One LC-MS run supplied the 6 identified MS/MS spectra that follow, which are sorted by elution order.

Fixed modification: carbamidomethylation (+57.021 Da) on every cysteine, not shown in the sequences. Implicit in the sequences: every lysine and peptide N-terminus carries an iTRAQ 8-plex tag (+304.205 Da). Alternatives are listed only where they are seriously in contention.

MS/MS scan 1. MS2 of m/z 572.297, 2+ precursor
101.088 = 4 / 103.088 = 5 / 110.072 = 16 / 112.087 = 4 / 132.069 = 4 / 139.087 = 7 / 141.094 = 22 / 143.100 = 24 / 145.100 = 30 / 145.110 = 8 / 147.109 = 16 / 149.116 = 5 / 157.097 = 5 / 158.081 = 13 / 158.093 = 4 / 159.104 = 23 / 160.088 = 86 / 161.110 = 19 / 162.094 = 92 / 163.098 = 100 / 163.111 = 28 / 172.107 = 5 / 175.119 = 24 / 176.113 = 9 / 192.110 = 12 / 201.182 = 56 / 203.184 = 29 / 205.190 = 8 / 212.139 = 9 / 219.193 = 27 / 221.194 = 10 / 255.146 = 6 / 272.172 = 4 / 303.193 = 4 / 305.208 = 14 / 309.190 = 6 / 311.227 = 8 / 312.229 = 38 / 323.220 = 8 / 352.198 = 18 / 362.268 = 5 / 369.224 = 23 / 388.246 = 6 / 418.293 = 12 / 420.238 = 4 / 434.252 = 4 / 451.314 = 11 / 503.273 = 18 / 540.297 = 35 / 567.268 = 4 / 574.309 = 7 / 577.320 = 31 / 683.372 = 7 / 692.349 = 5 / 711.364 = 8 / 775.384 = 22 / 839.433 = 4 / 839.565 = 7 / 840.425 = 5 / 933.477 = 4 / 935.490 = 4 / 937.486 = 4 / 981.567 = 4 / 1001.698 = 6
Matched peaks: y1 = 175.119, y2 = 272.172, y3 = 369.224, y5 = 577.320, y6 = 692.349, y1-NH3 = 158.093, y2-NH3 = 255.146, y3-NH3 = 352.198, b2-CH4SO = 503.273, p-CH4SO++ = 540.297, immonium H = 110.072, immonium R-NH3 = 112.087
Putative IDs:
1. M[Oxidation]DAHPPR: 99%
Molecular formula: C41[13C]7H78N15[15N]O14S
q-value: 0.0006
Neutral mass: 1142.579 Da

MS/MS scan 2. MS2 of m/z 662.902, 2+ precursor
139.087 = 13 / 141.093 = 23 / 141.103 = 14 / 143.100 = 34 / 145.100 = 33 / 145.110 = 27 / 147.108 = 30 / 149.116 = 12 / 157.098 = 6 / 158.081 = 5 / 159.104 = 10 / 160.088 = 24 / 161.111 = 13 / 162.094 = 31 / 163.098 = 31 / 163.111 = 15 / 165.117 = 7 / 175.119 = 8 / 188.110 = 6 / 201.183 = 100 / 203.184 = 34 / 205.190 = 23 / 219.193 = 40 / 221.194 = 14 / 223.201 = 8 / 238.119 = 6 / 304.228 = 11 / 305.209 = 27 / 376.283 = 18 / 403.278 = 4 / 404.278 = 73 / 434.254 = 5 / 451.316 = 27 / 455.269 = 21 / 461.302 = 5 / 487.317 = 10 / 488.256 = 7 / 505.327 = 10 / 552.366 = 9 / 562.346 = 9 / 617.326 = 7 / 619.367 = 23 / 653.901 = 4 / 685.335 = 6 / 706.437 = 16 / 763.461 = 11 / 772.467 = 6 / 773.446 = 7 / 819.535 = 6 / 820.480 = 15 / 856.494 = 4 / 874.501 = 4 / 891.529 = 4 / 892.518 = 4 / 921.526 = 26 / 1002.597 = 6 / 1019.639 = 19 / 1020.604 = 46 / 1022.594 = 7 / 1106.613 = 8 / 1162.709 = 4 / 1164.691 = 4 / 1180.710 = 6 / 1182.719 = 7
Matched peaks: y1 = 451.316, y2 = 552.366, y4 = 706.437, y5 = 763.461, y6 = 820.480, y7 = 921.526, b1 = 404.278, b2 = 505.327, b3 = 562.346, b4 = 619.367, b6 = 773.446, b7 = 874.501, b2-H2O = 487.317, b7-H2O = 856.494, a1 = 376.283, p-H2O++ = 653.901, tag ion = 305.209
Putative IDs:
1. VTGGPGTK: 99%
Molecular formula: C44[13C]14H101N15[15N]2O17
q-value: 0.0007
Neutral mass: 1323.789 Da

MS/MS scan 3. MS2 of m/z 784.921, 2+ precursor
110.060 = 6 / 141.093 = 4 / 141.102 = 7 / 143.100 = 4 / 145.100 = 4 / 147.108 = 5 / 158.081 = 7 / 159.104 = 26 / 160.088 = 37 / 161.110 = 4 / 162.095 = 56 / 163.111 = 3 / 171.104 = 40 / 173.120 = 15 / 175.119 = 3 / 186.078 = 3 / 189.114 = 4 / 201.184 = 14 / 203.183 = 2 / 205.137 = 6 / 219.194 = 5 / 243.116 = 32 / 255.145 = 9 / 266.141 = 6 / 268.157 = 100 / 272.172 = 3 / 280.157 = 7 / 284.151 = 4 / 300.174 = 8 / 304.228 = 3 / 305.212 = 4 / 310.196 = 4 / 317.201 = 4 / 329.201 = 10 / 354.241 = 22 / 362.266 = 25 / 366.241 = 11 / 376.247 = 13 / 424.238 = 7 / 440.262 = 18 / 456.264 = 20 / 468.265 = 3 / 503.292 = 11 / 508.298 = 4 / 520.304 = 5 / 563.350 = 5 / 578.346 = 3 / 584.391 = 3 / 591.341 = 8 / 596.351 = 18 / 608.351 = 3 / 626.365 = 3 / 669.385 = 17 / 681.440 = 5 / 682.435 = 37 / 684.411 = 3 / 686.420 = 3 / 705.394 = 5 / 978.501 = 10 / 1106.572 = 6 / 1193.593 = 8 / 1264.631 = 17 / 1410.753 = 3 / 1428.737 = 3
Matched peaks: y1 = 175.119, y2 = 272.172, y4 = 440.262, y10 = 978.501, y13 = 1193.593, b1 = 376.247, b3 = 520.304, b4 = 591.341, y2-NH3 = 255.145, a4 = 563.350, tag ion = 305.212
Putative IDs:
1. ASGAPSAGPEPAPR: 90%
Molecular formula: C60[13C]7H109N20[15N]O22
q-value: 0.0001
Neutral mass: 1567.827 Da

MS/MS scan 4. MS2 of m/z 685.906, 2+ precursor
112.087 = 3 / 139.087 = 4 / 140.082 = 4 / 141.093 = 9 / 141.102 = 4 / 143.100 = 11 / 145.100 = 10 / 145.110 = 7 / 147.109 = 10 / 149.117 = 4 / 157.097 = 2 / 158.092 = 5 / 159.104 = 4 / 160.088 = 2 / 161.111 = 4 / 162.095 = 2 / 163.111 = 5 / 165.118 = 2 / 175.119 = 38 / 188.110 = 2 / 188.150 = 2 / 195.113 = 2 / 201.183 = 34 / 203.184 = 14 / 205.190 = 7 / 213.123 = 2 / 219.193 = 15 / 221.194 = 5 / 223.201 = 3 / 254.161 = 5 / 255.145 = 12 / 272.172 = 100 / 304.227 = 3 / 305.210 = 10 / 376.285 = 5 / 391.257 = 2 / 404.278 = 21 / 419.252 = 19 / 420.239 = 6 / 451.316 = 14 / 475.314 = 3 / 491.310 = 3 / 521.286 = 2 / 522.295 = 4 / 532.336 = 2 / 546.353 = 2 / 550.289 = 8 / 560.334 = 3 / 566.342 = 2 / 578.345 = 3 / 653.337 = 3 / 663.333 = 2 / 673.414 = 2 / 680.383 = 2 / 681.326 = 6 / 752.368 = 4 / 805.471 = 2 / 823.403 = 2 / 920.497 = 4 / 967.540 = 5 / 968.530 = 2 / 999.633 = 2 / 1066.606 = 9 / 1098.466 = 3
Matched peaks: y1 = 451.316, y2 = 566.342, y3 = 680.383, y6 = 967.540, b1 = 404.278, b2 = 491.310, b3 = 578.345, b5 = 805.471, b6 = 920.497, b3-H2O = 560.334, b4-H2O = 673.414, a1 = 376.285, tag ion = 305.210
Putative IDs:
1. VSSINDK: 90%
Molecular formula: C45[13C]14H103N15[15N]2O19
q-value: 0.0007
Neutral mass: 1369.797 Da

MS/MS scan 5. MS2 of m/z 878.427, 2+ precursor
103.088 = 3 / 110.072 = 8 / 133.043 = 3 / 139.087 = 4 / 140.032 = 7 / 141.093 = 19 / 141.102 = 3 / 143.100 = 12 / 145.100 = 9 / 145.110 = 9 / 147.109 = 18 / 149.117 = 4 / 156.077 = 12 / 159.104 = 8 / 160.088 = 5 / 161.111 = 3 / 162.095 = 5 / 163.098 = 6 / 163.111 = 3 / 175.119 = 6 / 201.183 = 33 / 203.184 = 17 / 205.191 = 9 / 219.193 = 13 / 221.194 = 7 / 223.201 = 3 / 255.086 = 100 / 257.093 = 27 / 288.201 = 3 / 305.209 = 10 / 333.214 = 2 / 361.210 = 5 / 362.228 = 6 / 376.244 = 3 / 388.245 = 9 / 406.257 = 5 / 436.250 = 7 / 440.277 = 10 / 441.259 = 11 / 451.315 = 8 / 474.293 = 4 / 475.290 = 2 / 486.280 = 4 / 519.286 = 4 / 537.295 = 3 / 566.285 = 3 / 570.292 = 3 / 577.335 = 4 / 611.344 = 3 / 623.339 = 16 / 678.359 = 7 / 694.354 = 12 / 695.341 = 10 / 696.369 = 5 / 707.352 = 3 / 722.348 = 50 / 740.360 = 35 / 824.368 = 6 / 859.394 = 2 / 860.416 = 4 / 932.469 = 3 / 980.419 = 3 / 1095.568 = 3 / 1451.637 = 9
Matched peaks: y1 = 451.315, y2 = 611.344, y5 = 932.469, b1 = 406.257, b2 = 566.285, b3 = 695.341, b4 = 824.368, b6-H2O = 980.419, immonium C(cam) = 133.043, tag ion = 305.209
Putative IDs:
1. TCEESSFCK: 90%
Molecular formula: C59[13C]14H118N18[15N]2O25S2
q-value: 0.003
Neutral mass: 1754.839 Da

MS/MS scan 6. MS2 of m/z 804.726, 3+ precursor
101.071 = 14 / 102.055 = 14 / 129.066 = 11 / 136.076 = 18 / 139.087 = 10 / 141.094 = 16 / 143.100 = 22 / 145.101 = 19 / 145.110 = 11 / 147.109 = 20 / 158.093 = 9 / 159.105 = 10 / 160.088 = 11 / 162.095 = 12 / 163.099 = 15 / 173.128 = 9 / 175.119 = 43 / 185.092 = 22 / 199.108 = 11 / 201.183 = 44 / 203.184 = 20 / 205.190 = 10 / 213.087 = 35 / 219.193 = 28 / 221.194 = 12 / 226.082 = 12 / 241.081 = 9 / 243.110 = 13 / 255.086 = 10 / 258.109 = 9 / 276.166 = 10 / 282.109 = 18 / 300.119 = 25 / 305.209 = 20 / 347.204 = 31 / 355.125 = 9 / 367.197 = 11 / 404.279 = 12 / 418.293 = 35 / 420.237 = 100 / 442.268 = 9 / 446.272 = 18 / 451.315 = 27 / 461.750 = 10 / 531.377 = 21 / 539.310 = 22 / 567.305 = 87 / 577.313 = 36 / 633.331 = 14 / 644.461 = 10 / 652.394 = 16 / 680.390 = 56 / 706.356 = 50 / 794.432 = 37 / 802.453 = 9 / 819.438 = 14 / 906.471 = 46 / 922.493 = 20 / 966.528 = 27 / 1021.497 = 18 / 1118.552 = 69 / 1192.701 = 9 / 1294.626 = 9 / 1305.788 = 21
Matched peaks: y1 = 175.119, y2 = 276.166, y3 = 347.204, y4 = 446.272, y5 = 577.313, y6 = 706.356, y7 = 819.438, y8 = 906.471, y9 = 1021.497, y10 = 1118.552, b1 = 420.237, b2 = 567.305, b3 = 680.390, b4 = 794.432, b5 = 922.493, b9 = 1294.626, y1-NH3 = 158.093, a2 = 539.310, a3 = 652.394, GA internal = 129.066, DP-CO internal = 185.092, DP internal = 213.087, NQ internal = 243.110, QE internal = 258.109, PDS-H2O internal = 282.109, PDS internal = 300.119, immonium Q = 101.071, immonium E = 102.055
Putative IDs:
1. DFLNQEGADPDSIEMVATR: 99%
Molecular formula: C95[13C]7H162N27[15N]O37S
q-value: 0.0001
Neutral mass: 2411.156 Da

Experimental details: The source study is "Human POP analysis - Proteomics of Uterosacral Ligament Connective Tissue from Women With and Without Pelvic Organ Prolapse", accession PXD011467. organism=Homo sapiens. Recorded for this sample: material: uterosacral ligament connective tissue. The protein sample was treated with trypsin for digestion. Note that the instrument was Q Exactive.